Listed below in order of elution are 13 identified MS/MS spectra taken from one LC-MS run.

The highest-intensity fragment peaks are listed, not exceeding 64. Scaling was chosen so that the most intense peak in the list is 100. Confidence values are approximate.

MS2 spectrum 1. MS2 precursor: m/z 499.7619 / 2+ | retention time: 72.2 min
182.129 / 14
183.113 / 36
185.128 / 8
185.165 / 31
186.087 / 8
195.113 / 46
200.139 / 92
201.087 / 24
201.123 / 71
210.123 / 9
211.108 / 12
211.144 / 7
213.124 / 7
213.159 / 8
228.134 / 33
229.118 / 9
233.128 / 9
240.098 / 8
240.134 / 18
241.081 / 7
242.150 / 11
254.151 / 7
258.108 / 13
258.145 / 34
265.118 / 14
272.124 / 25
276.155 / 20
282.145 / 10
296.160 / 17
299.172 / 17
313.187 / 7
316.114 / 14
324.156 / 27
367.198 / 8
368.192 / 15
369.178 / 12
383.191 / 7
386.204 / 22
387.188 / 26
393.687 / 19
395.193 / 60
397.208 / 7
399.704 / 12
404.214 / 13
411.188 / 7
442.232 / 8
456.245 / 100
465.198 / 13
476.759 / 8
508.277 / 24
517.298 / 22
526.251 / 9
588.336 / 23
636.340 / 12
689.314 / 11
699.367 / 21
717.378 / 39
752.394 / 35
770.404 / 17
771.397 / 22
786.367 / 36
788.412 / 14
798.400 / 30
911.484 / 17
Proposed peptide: VLPYESYK - 90%
Modifications: none | Precursor error: -2.8 ppm | Bond coverage: 4 of 7 | Stretches of unproven order: V1-L2, S6-K8
Assigned peaks:
a2	185.165
b2	213.159
y6++	393.687
y3	397.208
y4	526.251
y5	689.314
y6	786.367

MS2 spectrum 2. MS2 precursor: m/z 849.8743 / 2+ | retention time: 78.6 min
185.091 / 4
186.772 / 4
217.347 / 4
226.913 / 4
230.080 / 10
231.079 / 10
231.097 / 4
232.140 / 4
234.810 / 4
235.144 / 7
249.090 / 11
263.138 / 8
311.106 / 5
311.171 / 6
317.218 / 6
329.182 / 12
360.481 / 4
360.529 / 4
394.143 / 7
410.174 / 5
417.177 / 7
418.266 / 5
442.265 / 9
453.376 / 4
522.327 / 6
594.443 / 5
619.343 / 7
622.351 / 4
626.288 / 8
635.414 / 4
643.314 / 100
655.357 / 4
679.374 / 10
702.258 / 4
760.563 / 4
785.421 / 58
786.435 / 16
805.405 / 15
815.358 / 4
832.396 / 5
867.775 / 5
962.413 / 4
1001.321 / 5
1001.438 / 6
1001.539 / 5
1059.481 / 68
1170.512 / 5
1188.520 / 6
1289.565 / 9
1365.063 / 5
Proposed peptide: VYM(ox)TEPFGDPNQER - 90%
Modifications: oxidation on M3 | Precursor error: -0.9 ppm | Bond coverage: 6 of 13 | Stretches of unproven order: V1-Y2, P6-F7, G8-D9, P10-R14
Assigned peaks:
internal M(ox)T-H2O	231.079
internal TE	231.097
a2	235.144
internal M(ox)T	249.090
b2	263.138
internal YM(ox)	311.106
b3	410.174
internal PFGD	417.177
y5-NH3	626.288
y5	643.314
y7	815.358
y9	1059.481
y10-H2O	1170.512
y10	1188.520
y11	1289.565

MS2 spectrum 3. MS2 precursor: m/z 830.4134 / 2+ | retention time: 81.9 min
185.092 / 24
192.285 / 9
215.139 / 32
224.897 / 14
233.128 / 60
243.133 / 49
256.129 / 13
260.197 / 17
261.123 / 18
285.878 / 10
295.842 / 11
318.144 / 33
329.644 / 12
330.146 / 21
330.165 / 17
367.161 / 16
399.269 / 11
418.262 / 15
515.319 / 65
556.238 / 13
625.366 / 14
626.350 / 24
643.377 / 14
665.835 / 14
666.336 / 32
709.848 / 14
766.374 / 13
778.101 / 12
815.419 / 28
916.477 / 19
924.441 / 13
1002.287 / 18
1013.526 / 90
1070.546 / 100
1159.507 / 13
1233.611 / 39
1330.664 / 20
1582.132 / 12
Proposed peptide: LESPYGPTGDQPSAIK - 99%
Modifications: none | Precursor error: -1.8 ppm | Bond coverage: 11 of 15 | Stretches of unproven order: L1-E2, G9-D10, S13-A14, I15-K16
Assigned peaks:
internal SP	185.092
a2	215.139
internal PY-CO	233.128
b2	243.133
internal GPT	256.129
y2	260.197
internal PY	261.123
internal PYG	318.144
b3	330.165
y4	418.262
y5	515.319
y6-H2O	625.366
y6-NH3	626.350
y6	643.377
y13++	665.835
y8	815.419
y9	916.477
y10	1013.526
y11	1070.546
y12	1233.611
y13	1330.664

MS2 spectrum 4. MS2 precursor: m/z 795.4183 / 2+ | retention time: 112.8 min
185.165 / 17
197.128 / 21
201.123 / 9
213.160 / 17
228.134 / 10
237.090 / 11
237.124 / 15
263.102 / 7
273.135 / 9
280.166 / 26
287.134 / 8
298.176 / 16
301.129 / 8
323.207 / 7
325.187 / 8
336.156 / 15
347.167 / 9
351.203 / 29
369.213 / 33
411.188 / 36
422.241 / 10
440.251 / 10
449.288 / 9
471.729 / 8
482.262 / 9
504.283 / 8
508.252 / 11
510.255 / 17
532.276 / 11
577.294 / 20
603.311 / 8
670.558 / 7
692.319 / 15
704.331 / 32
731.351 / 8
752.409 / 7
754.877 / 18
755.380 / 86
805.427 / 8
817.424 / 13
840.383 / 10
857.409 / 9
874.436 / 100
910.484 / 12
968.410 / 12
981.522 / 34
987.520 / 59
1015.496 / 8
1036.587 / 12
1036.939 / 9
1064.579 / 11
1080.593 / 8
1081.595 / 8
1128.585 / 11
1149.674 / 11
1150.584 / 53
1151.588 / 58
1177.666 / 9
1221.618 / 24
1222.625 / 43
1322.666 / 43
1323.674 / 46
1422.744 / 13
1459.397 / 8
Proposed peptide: APVTAYIGIGSNVGDR - 99%
Modifications: none | Precursor error: +0.7 ppm | Bond coverage: 7 of 15 | Stretches of unproven order: A1-V3, G8-I9, G10-V13, G14-R16
Assigned peaks:
internal GIG	228.134
internal PVT-H2O	280.166
internal PVT	298.176
internal TAY	336.156
y3	347.167
b4-H2O	351.203
b4	369.213
b5-H2O	422.241
b5	440.251
internal PVTAY	532.276
b6	603.311
y7	704.331
y9-NH3	857.409
y9	874.436
y10	987.520
y11	1150.584
y11 M+1	1151.588
y12	1221.618
y13	1322.666
y13 M+1	1323.674

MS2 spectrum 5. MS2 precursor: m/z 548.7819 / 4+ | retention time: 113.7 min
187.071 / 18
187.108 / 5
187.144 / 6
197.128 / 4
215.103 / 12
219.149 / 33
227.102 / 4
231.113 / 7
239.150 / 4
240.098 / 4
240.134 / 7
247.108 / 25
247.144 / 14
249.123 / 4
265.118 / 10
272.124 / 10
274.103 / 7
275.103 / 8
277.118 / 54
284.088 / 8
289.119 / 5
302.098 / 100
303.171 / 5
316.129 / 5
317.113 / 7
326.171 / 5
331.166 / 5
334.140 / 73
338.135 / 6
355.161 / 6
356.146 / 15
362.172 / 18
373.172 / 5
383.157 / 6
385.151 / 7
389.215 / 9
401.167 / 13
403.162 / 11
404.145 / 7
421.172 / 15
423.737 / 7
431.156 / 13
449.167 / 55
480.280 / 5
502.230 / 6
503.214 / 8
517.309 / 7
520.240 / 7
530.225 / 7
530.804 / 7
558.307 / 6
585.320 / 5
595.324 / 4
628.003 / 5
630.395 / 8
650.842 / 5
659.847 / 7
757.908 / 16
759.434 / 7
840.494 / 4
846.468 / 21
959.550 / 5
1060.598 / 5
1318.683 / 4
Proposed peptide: EYEQKPVEETLSELKVDR - 99%
Modifications: none | Precursor error: -1.1 ppm | Bond coverage: 10 of 17 | Stretches of unproven order: E1-K5, P6-V7, V16-R18
Assigned peaks:
a2	265.118
b2-H2O	275.103
y3	389.215
b3-H2O	404.145
y7++	423.737
y8++	480.280
y4	517.309
y9++	530.804
y10++	595.324
y5	630.395
y11-H2O++	650.842
y11++	659.847
y13++	757.908
y6	759.434
y7	846.468
y8	959.550
y9	1060.598
y11	1318.683

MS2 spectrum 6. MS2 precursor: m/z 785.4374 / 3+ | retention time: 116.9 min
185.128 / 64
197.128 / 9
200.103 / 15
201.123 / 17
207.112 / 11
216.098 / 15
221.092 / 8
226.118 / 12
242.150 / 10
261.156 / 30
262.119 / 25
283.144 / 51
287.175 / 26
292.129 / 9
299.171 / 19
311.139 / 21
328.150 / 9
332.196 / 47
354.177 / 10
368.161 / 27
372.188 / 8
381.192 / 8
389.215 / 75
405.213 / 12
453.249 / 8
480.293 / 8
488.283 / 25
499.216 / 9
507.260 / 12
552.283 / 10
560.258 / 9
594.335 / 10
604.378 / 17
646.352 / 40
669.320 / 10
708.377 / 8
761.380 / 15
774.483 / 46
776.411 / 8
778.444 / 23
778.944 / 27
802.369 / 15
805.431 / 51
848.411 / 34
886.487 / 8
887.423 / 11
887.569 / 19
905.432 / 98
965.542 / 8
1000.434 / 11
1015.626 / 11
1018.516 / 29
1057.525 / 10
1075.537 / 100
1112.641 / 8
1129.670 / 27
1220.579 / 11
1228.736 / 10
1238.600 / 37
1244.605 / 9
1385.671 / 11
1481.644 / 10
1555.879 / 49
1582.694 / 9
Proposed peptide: VAQATSQLPTEVNQIGISTIKR - 90%
Modifications: none | Precursor error: -2.6 ppm | Bond coverage: 8 of 21 | Stretches of unproven order: V1-Q3, A4-L8, P9-E11, G16-I17, S18-R22
Assigned peaks:
b3	299.171
b5-H2O	453.249
y5	604.378
b7-NH3	669.320
y7	774.483
y14++	778.444
y14++ M+1	778.944
y8	887.569
y9	1015.626
y10-NH3	1112.641
y10	1129.670
y11	1228.736
y14	1555.879
Likely also present: ALFYGLGSDGTVGANK, 2+, precursor 785.40. Ions: b2 185.128, y2 261.156, b3 332.196, y4 389.215, y5 488.283, b5 552.283, y7 646.352, y8 761.380, y9 848.411, y10 905.432, y11 1018.516, y12 1075.537, b13 1238.600, y14 1385.671

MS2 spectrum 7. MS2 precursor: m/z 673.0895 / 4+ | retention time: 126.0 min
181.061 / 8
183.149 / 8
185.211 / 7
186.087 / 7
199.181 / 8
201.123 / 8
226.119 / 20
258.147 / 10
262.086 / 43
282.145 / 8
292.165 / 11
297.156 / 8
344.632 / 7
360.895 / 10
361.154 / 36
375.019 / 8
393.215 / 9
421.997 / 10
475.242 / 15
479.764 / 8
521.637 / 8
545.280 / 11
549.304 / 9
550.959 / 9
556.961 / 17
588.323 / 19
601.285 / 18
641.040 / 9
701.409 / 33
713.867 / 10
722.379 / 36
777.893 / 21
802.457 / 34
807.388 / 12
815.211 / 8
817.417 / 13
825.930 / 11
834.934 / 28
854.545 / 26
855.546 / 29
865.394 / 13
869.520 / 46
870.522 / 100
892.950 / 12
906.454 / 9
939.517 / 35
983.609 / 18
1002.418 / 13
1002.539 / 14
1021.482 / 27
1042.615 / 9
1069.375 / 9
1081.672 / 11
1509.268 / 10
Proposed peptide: GVTYKEEVDPQTGFAQHTIINWR - 99%
Modifications: none | Precursor error: -0.3 ppm | Bond coverage: 11 of 22 | Stretches of unproven order: G1-T3, Y4-K5, P10-Q11, T12-Q16, N21-R23
Assigned peaks:
b3	258.147
y6-NH3++	393.215
y3	475.242
b5	549.304
y14+++	556.961
y4	588.323
y5	701.409
y12-NH3++	713.867
y12++	722.379
y13-NH3++	777.893
y6	802.457
b7	807.388
y14-H2O++	825.930
y14++	834.934
b8	906.454
y7	939.517
b9	1021.482

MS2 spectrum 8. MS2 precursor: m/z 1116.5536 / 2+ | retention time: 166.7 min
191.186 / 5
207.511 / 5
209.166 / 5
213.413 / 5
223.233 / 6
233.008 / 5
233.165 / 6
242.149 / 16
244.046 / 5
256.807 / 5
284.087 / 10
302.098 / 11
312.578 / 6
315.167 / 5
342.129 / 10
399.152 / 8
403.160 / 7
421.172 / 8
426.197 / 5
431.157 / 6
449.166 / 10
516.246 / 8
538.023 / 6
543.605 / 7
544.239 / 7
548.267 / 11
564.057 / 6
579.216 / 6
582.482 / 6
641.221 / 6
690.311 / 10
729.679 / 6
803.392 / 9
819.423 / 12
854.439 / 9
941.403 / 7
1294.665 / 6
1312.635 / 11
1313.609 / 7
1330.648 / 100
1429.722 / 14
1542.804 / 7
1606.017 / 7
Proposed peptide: EGDFIQLVPEDGLSALTDNAK - 90%
Modifications: none | Precursor error: -1.4 ppm | Bond coverage: 7 of 20 | Stretches of unproven order: E1-D3, I5-Q6, P9-L13, S14-L16, T17-K21
Assigned peaks:
internal IQ	242.149
b3-H2O	284.087
b3	302.098
y3-NH3	315.167
internal PED	342.129
internal PEDG	399.152
a4	421.172
b4-H2O	431.157
b4	449.166
b5-H2O	544.239
y5	548.267
b6	690.311
b7	803.392
y8	819.423
y13-H2O	1312.635
y13	1330.648
y14	1429.722
y15	1542.804

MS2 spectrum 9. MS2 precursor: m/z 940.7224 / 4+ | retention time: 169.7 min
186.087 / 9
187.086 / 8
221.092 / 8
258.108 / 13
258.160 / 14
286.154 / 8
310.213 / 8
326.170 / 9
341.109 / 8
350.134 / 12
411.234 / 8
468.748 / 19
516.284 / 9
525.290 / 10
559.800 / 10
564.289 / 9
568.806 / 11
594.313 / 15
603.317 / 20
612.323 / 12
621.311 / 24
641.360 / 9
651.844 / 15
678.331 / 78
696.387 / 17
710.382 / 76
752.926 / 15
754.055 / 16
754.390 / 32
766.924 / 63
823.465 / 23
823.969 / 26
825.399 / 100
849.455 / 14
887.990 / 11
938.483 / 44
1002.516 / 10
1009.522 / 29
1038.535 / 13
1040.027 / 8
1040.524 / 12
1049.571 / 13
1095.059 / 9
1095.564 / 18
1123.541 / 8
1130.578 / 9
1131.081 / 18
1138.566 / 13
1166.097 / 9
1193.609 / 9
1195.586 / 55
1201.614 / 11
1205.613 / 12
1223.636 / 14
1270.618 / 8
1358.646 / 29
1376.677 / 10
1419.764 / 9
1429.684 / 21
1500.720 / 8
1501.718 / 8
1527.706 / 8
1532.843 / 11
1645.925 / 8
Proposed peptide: LRLEEAHSLSSPVIIENDANAAAYGEAIFGGGNAFR - 99%
Modifications: none | Precursor error: -1.3 ppm | Bond coverage: 23 of 35 | Stretches of unproven order: L1-E5, A6-H7, P12-V13, N17-D18, A19-N20, G32-R36
Assigned peaks:
internal AN	186.087
internal YG	221.092
internal GEA	258.108
internal PVI	310.213
internal YGE	350.134
b8++	468.748
b9-H2O++	516.284
b9++	525.290
b10-H2O++	559.800
y5	564.289
b10++	568.806
b11-H2O++	603.317
b11++	612.323
y6	621.311
b5	641.360
b12-H2O++	651.844
y7	678.331
b13++	710.382
b21+++	754.055
b21+++ M+1	754.390
b14++	766.924
b15++	823.465
b15++ M+1	823.969
y8	825.399
b7	849.455
b16++	887.990
y9	938.483
b18++	1002.516
y10	1009.522
b9	1049.571
b20++	1095.059
b20++ M+1	1095.564
b21++	1130.578
b21++ M+1	1131.081
y11	1138.566
b22++	1166.097
y12	1195.586
b23++	1201.614
b11	1223.636
y13	1358.646
b13	1419.764
y14	1429.684
y15	1500.720
y15 M+1	1501.718
b14	1532.843
b15	1645.925

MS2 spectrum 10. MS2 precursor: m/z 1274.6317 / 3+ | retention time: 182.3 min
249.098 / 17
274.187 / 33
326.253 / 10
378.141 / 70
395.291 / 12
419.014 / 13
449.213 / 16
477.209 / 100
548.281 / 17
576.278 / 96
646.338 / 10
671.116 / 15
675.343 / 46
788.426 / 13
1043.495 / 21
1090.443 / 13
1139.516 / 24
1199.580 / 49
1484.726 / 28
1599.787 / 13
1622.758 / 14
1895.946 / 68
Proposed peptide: (pyro)-QHEVVVISPNSYYQWIPSNIWVGVGHMTIDDVR - 90%
Modifications: cyclisation to pyroglutamate on the N-terminus | Precursor error: +1.6 ppm | Bond coverage: 11 of 32 | Stretches of unproven order: Q1-H2, S8-I16, P17-I20, W21-V22, G23-V24, G25-D31, V32-R33
Assigned peaks:
b2	249.098
y2	274.187
b3	378.141
a4	449.213
b4	477.209
a5	548.281
b5	576.278
b6	675.343
b7	788.426
y9	1043.495
y11	1199.580
y13	1484.726
y17	1895.946

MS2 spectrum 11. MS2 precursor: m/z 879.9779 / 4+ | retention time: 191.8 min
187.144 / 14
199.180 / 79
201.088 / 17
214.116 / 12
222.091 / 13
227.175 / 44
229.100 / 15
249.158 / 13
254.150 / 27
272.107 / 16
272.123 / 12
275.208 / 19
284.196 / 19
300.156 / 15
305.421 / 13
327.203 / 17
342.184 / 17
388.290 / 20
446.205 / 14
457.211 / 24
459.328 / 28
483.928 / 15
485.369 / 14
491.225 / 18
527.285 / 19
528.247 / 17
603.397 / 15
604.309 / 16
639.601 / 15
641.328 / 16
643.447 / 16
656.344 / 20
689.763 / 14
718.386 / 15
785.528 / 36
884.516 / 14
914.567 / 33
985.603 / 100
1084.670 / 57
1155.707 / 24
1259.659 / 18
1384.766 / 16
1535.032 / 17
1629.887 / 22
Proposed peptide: ILGTMLGGYNVKPMIDALSSADNAVAEAAALALKK - 90%
Modifications: none | Precursor error: +2.7 ppm | Bond coverage: 13 of 34 | Stretches of unproven order: T4-L18, S19-A21, D22-N23, A30-L31
Assigned peaks:
a2	199.180
internal AE	201.088
internal NV	214.116
b2	227.175
internal PM	229.100
internal AEA	272.123
y2	275.208
b3	284.196
internal IDA	300.156
internal AAAL	327.203
internal PMI	342.184
y3	388.290
internal PMID	457.211
y4	459.328
internal PMIDA	528.247
internal PMIDAL	641.328
y6	643.447
y8	785.528
y9	914.567
y10	985.603
y11	1084.670
y12	1155.707
y14	1384.766
y17	1629.887

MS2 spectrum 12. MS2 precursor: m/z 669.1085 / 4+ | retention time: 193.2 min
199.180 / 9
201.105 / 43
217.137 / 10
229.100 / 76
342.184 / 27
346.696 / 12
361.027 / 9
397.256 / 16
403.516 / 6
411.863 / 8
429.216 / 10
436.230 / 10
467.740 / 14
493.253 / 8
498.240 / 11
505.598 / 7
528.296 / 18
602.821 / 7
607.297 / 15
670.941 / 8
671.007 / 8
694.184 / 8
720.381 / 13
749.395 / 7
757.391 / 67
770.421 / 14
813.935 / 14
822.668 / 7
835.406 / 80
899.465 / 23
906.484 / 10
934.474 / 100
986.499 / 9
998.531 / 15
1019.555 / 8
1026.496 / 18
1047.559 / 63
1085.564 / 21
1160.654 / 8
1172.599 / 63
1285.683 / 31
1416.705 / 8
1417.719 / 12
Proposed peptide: ANIHGNIDVLIPMISSVEEIMHIK - 99%
Modifications: none | Precursor error: +0.7 ppm | Bond coverage: 16 of 23 | Stretches of unproven order: A1-H4, P12-M13, E19-I20, H22-K24
Assigned peaks:
internal PM-CO	201.105
internal PM	229.100
internal IPM	342.184
y3	397.256
internal PMIS	429.216
b4	436.230
b9++	467.740
b5	493.253
y4	528.296
b6	607.297
b7	720.381
y13++	757.391
y6	770.421
y14++	813.935
b8	835.406
y7	899.465
a9	906.484
b9	934.474
y8	998.531
b10	1047.559
y9	1085.564
y10	1172.599
y11	1285.683

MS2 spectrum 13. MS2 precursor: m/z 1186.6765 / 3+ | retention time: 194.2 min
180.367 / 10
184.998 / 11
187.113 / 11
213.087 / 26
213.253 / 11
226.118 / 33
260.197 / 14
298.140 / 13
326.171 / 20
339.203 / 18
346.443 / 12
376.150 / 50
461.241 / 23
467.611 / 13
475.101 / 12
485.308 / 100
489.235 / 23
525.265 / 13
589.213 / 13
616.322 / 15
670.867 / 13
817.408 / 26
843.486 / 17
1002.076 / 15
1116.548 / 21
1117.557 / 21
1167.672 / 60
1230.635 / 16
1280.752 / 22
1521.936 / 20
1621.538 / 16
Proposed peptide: IPDYLSQLGELVLAPEANIIKLPNISASIPQLK - 90%
Modifications: none | Precursor error: -1.2 ppm | Bond coverage: 10 of 32 | Stretches of unproven order: I1-D3, L5-Q7, L8-E10, L11-I19, I20-K21, P23-I25, S26-I29, P30-Q31, L32-K33
Assigned peaks:
internal PD	213.087
internal PQ	226.118
y2	260.197
internal APE	298.140
b3	326.171
internal IPQ	339.203
internal PDY	376.150
a4	461.241
y4	485.308
b4	489.235
internal PEANI	525.265
b7	817.408
y8	843.486
b10	1116.548
b10 M+1	1117.557
y11	1167.672
y12	1280.752
y14	1521.936

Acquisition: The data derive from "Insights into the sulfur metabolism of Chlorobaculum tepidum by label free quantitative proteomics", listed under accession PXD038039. The sample was obtained from Chlorobaculum tepidum TLS. Label-free proteomics of the green sulfur bacterium Chlorobaculum tepidum at different metabolic states: sulfur production (10 h), start (20 h) and end (40 h) of sulfur consumption after incubation. Whole cell lysates and purified extracellular sulfur globules were analysed. Experimental condition: material: whole cell lysate; time: 20 hours post incubation. Digestion was done with trypsin. The fragmentation method was HCD.